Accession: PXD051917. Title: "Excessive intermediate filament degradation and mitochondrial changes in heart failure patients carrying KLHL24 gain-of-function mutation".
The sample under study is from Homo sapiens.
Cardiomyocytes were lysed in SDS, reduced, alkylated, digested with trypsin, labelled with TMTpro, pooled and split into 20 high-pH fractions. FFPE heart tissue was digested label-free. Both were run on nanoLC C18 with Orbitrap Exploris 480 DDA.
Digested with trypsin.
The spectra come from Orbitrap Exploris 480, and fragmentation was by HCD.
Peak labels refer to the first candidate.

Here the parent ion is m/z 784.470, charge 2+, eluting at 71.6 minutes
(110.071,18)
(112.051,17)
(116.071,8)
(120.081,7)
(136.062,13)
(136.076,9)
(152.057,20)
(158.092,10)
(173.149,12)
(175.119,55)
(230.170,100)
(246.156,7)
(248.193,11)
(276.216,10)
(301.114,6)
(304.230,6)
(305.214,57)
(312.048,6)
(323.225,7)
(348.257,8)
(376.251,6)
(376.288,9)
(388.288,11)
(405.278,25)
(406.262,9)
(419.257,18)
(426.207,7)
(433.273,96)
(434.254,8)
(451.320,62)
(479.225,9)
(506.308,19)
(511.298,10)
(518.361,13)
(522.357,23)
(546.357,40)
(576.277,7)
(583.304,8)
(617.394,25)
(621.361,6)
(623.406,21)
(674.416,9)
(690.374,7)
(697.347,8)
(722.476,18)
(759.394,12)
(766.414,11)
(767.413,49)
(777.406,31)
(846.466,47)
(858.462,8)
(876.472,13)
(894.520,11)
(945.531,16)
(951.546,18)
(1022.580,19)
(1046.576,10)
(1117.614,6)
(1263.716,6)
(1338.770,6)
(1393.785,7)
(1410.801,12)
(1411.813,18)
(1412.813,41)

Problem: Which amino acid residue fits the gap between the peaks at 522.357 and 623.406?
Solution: A gap of 101.049 fits threonine (T), residue mass 101.048.

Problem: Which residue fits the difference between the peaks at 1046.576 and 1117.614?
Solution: A difference of 71.038 is observed; it matches alanine (A), residue mass 71.037.

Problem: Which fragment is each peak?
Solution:
- y1, 451.32
- y2, 522.36
- y3, 623.41
- y4, 722.48
- y5 2+, 419.26
- y6, 894.52
- y7, 951.55
- y8, 1022.58
- b1, 433.27
- b2, 546.36
- b3, 617.39
- b4, 674.42
- b6, 846.47
- b7, 945.53
- b8, 1046.58
- b9, 1117.61
- a1, 405.28
- a2, 518.36
- int. AGGD, 301.11
- tag ion, 305.21

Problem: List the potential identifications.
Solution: {"(tmtpro)-QIAGGDVTAK(tmtpro)": "confident"}

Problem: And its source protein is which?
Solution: Isoform 2 of Integrator complex subunit 3 (INTS3, Q68E01-2), residues 170 to 179.